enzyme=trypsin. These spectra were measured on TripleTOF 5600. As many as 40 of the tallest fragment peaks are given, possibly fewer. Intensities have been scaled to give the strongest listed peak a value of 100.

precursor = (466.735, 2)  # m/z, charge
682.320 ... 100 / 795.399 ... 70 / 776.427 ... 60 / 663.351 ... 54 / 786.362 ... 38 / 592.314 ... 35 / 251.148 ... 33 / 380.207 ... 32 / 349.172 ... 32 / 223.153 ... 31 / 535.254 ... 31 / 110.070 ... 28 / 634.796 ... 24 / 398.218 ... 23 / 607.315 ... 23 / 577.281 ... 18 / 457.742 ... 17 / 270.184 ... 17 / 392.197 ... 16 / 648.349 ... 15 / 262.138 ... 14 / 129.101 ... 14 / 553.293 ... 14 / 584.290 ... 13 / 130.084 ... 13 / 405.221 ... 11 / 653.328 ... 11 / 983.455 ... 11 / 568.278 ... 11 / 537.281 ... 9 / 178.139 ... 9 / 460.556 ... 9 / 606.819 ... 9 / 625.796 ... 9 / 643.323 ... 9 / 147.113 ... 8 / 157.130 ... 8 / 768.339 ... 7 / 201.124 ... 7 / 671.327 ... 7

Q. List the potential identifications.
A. HLFWSDK
Estimated probability: 99%

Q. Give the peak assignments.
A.
110.070 → imm. H
129.101 → y1-H2O
130.084 → y1-NH3
147.113 → y1
223.153 → a2
251.148 → b2
262.138 → y2
349.172 → y3
380.207 → b3-H2O
398.218 → b3
535.254 → y4
584.290 → b4
653.328 → b5-H2O
671.327 → b5
682.320 → y5
768.339 → b6-H2O
786.362 → b6
795.399 → y6

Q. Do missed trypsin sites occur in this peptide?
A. None present.

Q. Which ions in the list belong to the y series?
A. y1, y2, y3, y4, y5 and y6.

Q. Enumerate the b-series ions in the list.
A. b2, b3, b4, b5 and b6.